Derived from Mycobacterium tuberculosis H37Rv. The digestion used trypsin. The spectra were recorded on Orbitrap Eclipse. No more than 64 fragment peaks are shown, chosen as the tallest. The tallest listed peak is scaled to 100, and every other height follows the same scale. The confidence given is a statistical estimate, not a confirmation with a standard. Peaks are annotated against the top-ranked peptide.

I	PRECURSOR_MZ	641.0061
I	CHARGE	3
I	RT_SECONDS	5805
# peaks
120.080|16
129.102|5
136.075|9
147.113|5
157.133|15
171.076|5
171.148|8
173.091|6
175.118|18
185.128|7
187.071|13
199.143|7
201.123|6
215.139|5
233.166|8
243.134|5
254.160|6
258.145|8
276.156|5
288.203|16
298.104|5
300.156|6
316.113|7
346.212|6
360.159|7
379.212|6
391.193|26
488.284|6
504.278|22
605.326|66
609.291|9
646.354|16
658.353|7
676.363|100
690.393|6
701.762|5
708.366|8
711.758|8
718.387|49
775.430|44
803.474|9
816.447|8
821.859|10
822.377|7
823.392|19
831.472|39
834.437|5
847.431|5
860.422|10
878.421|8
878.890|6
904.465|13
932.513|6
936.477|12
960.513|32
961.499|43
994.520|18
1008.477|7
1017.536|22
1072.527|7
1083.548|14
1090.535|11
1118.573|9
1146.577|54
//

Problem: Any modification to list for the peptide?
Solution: Negative.

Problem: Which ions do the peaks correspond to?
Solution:
676.363 → y6
605.326 → y5
1146.577 → b10
718.387 → b6
775.430 → y7
961.499 → y9
831.472 → b7
960.513 → b8
391.193 → y3
504.278 → y4
1017.536 → b9
175.118 → y1
120.080 → imm(F)
157.133 → int(AL-28)
904.465 → y8
187.071 → int(EG)
1090.535 → y10
803.474 → a7
658.353 → y6-18
316.113 → int(EGE)
1072.527 → y10-18
185.128 → int(AL)
690.393 → a6
932.513 → a8
379.212 → y7-18^2+
300.156 → int(LEG)
173.091 → int(TA)
201.123 → int(LS)
298.104 → int(EGE-18)
243.134 → int(EI)
215.139 → int(IT)

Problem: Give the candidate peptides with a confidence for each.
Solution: FREITALEGEVATLSER (confident)

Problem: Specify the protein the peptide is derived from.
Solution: Transcriptional regulatory protein PdtaR (pdtaR, P9WGM3), residues 132 to 148.